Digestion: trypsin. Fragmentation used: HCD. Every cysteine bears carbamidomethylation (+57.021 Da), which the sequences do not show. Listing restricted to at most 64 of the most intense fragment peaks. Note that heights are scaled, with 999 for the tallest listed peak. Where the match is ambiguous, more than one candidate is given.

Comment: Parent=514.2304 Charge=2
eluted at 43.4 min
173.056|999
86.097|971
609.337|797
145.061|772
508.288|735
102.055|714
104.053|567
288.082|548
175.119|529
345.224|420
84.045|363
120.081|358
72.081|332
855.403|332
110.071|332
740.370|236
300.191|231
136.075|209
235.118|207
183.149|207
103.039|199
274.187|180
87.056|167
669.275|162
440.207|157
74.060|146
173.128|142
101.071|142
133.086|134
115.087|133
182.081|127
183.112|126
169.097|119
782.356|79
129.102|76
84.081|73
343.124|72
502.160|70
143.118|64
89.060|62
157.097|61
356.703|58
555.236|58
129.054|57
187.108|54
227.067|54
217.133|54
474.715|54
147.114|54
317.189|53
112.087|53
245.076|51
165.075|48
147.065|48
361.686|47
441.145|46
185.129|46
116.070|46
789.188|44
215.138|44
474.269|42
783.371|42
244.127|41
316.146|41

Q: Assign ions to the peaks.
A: 175.119 = y(1), 274.187 = y(2), 345.224 = y(3), 508.288 = y(4), 609.337 = y(5), 740.370 = y(6), 855.403 = y(7), 173.056 = b(1), 288.082 = b(2), 361.686 = y(6)-H2O^2, 502.160 = b(4)-H2O, 145.061 = a(1), 72.081 = Imm-V, 74.060 = Imm-T, 84.045 = Imm-E-H2O, 102.055 = Imm-E, 104.053 = Imm-M, 112.087 = Imm-R-NH3, 136.075 = Imm-Y

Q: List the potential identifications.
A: [Carbamyl]-EDMTYAVR [very strong, 99%]

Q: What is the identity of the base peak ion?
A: You are looking at b(1) at m/z 173.056, which corresponds to the first residue (E), charge 1+.